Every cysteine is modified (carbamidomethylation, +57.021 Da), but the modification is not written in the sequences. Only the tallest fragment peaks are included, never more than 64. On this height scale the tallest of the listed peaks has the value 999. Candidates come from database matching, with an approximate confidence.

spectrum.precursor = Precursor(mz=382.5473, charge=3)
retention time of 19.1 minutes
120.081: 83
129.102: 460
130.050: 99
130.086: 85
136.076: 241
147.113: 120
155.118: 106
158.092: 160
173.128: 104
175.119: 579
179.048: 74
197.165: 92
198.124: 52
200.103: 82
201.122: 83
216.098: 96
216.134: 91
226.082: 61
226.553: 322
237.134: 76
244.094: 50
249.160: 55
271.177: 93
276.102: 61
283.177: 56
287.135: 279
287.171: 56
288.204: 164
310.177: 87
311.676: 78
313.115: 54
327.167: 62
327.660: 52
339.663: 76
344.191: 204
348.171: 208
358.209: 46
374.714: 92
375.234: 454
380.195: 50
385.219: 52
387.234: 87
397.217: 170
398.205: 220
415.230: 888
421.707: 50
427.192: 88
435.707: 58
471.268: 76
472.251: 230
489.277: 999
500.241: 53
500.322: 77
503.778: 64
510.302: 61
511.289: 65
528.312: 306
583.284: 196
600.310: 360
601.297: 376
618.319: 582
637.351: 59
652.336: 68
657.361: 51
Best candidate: KSQALENSLR
Posterior probability: 0.99
Elemental formula: C47H84N16O17
Calculated mass: 1144.6200 Da
Precursor error: +0.0 ppm
Share of listed intensity explained: 68%
Bond coverage: 8 of 9
From protein: HD superfamily hydrolase (Ferpe_1347, H9UD31)
Location: 55-64
Residues the ladder does not order: K1-S2
Fragment ions: [(489.28, "y4"), (415.23, "b4"), (618.32, "y5"), (175.12, "y1"), (375.23, "y3"), (601.30, "y5-NH3"), (600.31, "y5-H2O"), (528.31, "b5"), (287.14, "internal SQA"), (472.25, "y4-NH3"), (398.21, "b4-NH3"), (344.19, "b3"), (397.22, "b4-H2O"), (288.20, "y2"), (158.09, "y1-NH3"), (173.13, "internal SL-CO"), (216.10, "internal SQ"), (271.18, "y2-NH3"), (216.13, "b2"), (387.23, "a4"), (201.12, "internal SL"), (200.10, "internal QA"), (500.32, "a5"), (471.27, "y4-H2O"), (511.29, "b5-NH3"), (327.17, "b3-NH3"), (510.30, "b5-H2O"), (226.08, "internal EN-H2O"), (198.12, "b2-H2O"), (657.36, "b6"), (244.09, "internal EN"), (358.21, "y3-NH3")]

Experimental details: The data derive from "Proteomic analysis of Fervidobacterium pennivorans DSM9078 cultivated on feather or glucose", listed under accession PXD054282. The sample is from Fervidobacterium pennivorans DSM 9078. Cleaved with trypsin. For these measurements the instrument was Orbitrap Exploris 480.